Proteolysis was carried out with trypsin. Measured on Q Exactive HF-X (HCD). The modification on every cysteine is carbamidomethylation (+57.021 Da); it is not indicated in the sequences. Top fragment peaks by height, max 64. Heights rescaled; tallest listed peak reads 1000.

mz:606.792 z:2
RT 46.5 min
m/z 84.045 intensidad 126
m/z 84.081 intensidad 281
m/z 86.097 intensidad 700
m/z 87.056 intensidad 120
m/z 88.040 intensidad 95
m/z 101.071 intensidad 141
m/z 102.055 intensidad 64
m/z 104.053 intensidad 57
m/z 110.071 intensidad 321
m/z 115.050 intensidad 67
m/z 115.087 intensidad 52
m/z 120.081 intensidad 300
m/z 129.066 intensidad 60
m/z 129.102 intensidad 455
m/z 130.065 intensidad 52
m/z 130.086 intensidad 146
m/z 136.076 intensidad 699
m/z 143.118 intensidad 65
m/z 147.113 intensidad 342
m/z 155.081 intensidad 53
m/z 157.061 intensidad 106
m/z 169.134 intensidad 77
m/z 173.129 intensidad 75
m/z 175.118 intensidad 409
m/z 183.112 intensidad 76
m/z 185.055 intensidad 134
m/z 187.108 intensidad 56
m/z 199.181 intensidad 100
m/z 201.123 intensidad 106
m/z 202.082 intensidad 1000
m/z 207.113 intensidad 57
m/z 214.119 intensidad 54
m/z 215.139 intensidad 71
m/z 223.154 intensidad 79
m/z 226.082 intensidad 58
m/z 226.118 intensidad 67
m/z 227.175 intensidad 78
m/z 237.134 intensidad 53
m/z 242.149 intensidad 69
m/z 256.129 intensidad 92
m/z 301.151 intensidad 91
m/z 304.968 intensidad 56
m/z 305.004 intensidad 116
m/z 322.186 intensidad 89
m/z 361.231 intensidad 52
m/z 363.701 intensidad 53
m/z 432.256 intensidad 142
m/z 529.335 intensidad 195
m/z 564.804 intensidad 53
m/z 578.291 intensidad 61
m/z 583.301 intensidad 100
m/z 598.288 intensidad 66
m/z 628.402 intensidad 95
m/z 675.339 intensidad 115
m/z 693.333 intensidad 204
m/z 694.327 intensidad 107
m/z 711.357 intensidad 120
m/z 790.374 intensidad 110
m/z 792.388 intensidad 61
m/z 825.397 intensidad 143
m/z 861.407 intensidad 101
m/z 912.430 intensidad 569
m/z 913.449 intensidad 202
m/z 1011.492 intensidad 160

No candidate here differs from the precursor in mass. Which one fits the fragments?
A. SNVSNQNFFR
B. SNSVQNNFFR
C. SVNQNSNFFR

A, namely SNVSNQNFFR.

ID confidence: 99%
Peak assignments: y1 at 175.118 | y2 at 322.186 | y4 at 583.301 | y5 at 711.357 | y6 at 825.397 | y7 at 912.430 | y8 at 1011.492 | b2 at 202.082 | b3 at 301.151 | y5-NH3 at 694.327 | b2-NH3 at 185.055 | immonium Q-NH3 at 84.045 | immonium N at 87.056 | immonium Q at 101.071 | immonium F at 120.081